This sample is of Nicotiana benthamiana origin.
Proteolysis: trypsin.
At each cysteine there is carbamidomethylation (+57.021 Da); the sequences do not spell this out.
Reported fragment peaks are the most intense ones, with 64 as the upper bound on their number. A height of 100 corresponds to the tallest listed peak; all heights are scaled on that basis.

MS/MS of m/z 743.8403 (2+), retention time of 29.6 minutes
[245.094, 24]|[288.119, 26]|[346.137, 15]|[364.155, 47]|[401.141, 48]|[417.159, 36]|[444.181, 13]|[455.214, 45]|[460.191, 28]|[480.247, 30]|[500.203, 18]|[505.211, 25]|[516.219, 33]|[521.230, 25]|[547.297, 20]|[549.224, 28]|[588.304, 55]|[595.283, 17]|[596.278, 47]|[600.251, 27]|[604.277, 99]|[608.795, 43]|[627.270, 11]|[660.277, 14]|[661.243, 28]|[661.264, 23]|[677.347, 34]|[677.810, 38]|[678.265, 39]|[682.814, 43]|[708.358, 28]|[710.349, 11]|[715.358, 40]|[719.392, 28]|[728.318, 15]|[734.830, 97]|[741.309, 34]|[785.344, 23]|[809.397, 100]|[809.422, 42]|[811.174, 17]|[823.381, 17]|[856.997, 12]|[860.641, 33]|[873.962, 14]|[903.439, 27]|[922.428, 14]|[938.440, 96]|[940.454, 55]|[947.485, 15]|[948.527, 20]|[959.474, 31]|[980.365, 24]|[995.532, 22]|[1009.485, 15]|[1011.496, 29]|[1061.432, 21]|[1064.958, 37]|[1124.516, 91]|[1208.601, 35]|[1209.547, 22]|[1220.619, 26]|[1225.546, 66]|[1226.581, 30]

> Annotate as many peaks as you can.
y4 480.25 | y5 595.28 | y6 708.36 | y7 809.40 | y8 938.44 | y9 1009.49 | y10 1124.52 | y11 1225.55 | b5 549.22 | b6 678.27 | y11-H2O++ 604.28 | y12-H2O++ 677.81 | b2-NH3 245.09 | b3-NH3 346.14 | b4-H2O 460.19 | b6-NH3 661.24 | a5 521.23 | parent-H2O++ 734.83 | internal-TDA 288.12 | internal-TDAE 417.16

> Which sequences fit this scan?
NFTDAETLDDAFK
Chance of being right: 99%
Next best: none

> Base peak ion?
That's y7 at m/z 809.397, in other words the last 7 residues (TLDDAFK), charge 1+.

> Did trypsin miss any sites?
Missed cleavages: none.

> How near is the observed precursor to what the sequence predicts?
Error +2.5 ppm vs. calculated m/z 743.8385.